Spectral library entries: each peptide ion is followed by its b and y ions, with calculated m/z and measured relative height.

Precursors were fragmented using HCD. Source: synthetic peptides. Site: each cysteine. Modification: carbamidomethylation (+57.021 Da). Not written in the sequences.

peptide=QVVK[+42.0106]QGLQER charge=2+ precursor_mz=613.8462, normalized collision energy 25
	(1098.627, 2) y_9
	(1052.573, 1) b_9
	(999.558, 73) y_8
	(900.490, 61) y_7
	(795.472, 3) b_7
	(730.384, 97) y_6
	(682.388, 2) b_6
	(625.367, 6) b_5
	(602.326, 100) y_5
	(549.817, 4) y_9++
	(545.304, 9) y_4
	(500.283, 52) y_8++
	(497.308, 13) b_4
	(450.749, 53) y_7++
	(432.220, 22) y_3
	(398.240, 10) b_7++
	(327.203, 30) b_3
	(304.162, 15) y_2
	(228.134, 32) b_2
	(175.119, 9) y_1

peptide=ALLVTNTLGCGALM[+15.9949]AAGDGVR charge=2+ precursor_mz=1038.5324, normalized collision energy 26
	(1679.784, 30) y_17
	(1578.736, 12) y_16
	(1464.693, 23) y_15
	(1363.646, 34) y_14
	(1284.698, 5) b_13
	(1250.562, 100) y_13
	(1193.540, 22) y_12
	(1171.614, 4) b_12
	(1033.510, 26) y_11
	(976.488, 6) y_10
	(905.451, 20) y_9
	(889.930, 5) y_18++
	(840.396, 6) y_17++
	(826.503, 5) b_8
	(792.367, 23) y_8
	(713.419, 16) b_7
	(645.331, 28) y_7
	(574.294, 22) y_6
	(503.257, 30) y_5
	(498.329, 7) b_5
	(397.281, 18) b_4
	(331.209, 26) y_3
	(298.213, 65) b_3
	(185.128, 25) b_2
	(175.119, 11) y_1

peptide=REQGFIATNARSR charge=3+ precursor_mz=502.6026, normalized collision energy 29
	(731.383, 40) b_6
	(675.350, 100) y_12++
	(666.344, 40) b_12++
	(618.299, 80) b_5
	(610.828, 40) y_11++
	(471.231, 20) b_4
	(352.694, 20) y_6++
	(175.119, 40) y_1

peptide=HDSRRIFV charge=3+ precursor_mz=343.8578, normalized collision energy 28
	(534.340, 3) y_4
	(456.744, 3) b_7++
	(446.754, 72) y_7++
	(389.240, 100) y_6++
	(383.209, 5) b_6++
	(326.667, 10) b_5++
	(265.155, 9) y_2
	(253.093, 63) b_2
	(248.617, 1) b_4++
	(118.086, 10) y_1

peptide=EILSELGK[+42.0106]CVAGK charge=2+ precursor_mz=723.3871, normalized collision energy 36
	(1203.640, 23) y_11
	(1090.556, 60) y_10
	(1072.534, 5) b_9
	(1003.524, 22) y_9
	(874.482, 59) y_8
	(761.397, 100) y_7
	(704.376, 22) y_6
	(572.293, 8) b_5
	(534.270, 57) y_5
	(443.250, 8) b_4
	(437.744, 5) y_8++
	(374.240, 26) y_4
	(356.218, 12) b_3
	(275.171, 51) y_3
	(243.134, 92) b_2
	(204.134, 34) y_2
	(147.113, 10) y_1

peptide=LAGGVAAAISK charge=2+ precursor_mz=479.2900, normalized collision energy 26
	(844.489, 32) y_10
	(773.452, 100) y_9
	(716.430, 8) y_8
	(659.409, 7) y_7
	(611.351, 2) b_8
	(560.340, 34) y_6
	(540.314, 4) b_7
	(489.303, 9) y_5
	(469.277, 2) b_6
	(422.748, 4) y_10++
	(418.266, 4) y_4
	(398.240, 6) b_5
	(347.229, 4) y_3
	(330.208, 1) y_7++
	(299.171, 6) b_4
	(242.150, 4) b_3
	(234.145, 7) y_2
	(185.128, 42) b_2
	(147.113, 6) y_1

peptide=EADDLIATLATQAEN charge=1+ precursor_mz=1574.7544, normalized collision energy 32
	(1013.515, 7) b_10
	(942.478, 10) b_9
	(829.394, 34) b_8
	(728.346, 33) b_7
	(657.309, 57) b_6
	(633.284, 3) y_6
	(562.247, 8) y_5
	(544.225, 100) b_5
	(461.199, 6) y_4
	(431.141, 35) b_4
	(333.140, 7) y_3
	(316.114, 9) b_3
	(201.087, 10) b_2
	(133.061, 6) y_1

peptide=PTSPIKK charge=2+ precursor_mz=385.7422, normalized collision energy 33
	(673.424, 100) y_6
	(624.372, 2) b_6
	(572.377, 61) y_5
	(496.277, 6) b_5
	(485.345, 70) y_4
	(388.292, 7) y_3
	(383.193, 9) b_4
	(286.140, 21) b_3
	(275.208, 95) y_2
	(243.176, 5) y_4++
	(199.108, 28) b_2
	(147.113, 56) y_1

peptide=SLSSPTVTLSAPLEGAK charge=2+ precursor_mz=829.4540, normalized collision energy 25
	(1457.785, 8) y_15
	(1370.753, 5) y_14
	(1283.721, 53) y_13
	(1186.668, 9) y_12
	(1085.620, 15) y_11
	(1044.557, 1) b_11
	(986.552, 86) y_10
	(973.520, 2) b_10
	(886.488, 10) b_9
	(885.504, 30) y_9
	(772.420, 53) y_8
	(729.396, 7) y_15++
	(685.880, 23) y_14++
	(685.388, 26) y_7
	(672.356, 10) b_7
	(642.364, 100) y_13++
	(614.351, 34) y_6
	(573.288, 5) b_6
	(472.240, 5) b_5
	(404.214, 3) y_4
	(375.187, 7) b_4
	(288.155, 7) b_3
	(275.171, 8) y_3
	(201.123, 25) b_2
	(147.113, 2) y_1

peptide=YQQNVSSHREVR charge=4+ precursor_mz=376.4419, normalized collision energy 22
	(633.299, 1) b_5
	(542.286, 2) y_9++
	(534.231, 16) b_4
	(485.265, 5) y_8++
	(447.232, 2) y_11+++
	(435.731, 100) y_7++
	(420.188, 4) b_3
	(404.546, 2) y_10+++
	(392.215, 20) y_6++
	(348.699, 3) y_5++
	(323.846, 3) y_8+++
	(292.129, 7) b_2
	(290.823, 3) y_7+++
	(274.187, 4) y_2